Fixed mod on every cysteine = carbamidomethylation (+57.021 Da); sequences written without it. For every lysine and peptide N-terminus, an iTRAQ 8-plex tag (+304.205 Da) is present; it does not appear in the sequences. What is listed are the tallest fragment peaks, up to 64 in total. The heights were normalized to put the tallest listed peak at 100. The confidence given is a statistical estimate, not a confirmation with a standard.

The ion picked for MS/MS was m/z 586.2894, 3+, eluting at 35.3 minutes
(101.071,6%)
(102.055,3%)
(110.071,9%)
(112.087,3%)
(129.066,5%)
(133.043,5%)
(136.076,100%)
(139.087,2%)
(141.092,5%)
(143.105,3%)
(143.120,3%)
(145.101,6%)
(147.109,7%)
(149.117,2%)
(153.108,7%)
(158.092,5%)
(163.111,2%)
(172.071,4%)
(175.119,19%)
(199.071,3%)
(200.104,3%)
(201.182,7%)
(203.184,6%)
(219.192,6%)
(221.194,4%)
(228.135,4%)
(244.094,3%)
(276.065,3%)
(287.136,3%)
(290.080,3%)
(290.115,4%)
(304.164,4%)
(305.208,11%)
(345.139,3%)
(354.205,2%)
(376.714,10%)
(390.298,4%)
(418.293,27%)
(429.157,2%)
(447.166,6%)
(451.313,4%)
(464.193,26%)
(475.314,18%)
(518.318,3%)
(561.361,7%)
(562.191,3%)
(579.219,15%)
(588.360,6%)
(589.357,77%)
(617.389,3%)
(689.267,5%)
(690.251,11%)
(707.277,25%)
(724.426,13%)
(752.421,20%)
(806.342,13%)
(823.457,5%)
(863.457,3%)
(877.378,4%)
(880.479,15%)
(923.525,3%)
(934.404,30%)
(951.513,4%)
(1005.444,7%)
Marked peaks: y1 +R = 175.12, y2 +E = 304.16, y3 +C = 464.19, y4 +D = 579.22, y4^2 = 290.12, y5 +Q = 707.28, y6 +V = 806.34, y7 +A = 877.38, y8 +G = 934.40, y9 +A = 1005.44, b1 +L = 418.29, b2 +G = 475.31, b3 +N = 589.36, b4 +Y = 752.42, b5 +A = 823.46, b6 +G = 880.48, b7 +A = 951.51, y1-NH3 = 158.09, y2-NH3 = 287.14, y3-NH3 = 447.17, y4-NH3 = 562.19, y5-H2O = 689.27, y5-NH3 = 690.25, y5-H2O^2 = 345.14, b6-NH3 = 863.46, a1 = 390.30, a3 = 561.36, a4 = 724.43, a7 = 923.53, internal AG = 129.07, internal GN = 172.07, internal AGA = 200.10, internal VQ = 228.14, internal QD = 244.09, internal DC = 276.07, internal CE = 290.08, imm. Q = 101.07, imm. E = 102.06, imm. R-NH3 = 112.09, imm. C(cam) = 133.04, imm. Y = 136.08
Ranking:
1. LGNYAGAVQDCER (99%)
Modified residues: only the fixed ones; Formula: C66[13C]7H117N22[15N]O25S; Calculated monoisotopic mass: 1755.8517 Da; Precursor mass error: -3.0 ppm; Share of listed intensity explained: 82%; Backbone bonds with an ion: 12 of 12; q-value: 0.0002; Measured neutral mass: 1755.846 Da; Residues the ladder does not order: none

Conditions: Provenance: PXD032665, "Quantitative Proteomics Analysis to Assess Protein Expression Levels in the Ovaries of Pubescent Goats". The material is from Capra hircus. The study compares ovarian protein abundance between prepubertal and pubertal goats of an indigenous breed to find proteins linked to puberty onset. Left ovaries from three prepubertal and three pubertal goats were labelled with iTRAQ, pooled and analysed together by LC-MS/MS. Experimental condition: strain: Anhui white goat; material: ovary; itraq mix: prepubertal and pubertal ovaries. Proteins were cut into peptides with trypsin. Measured on Q Exactive HF.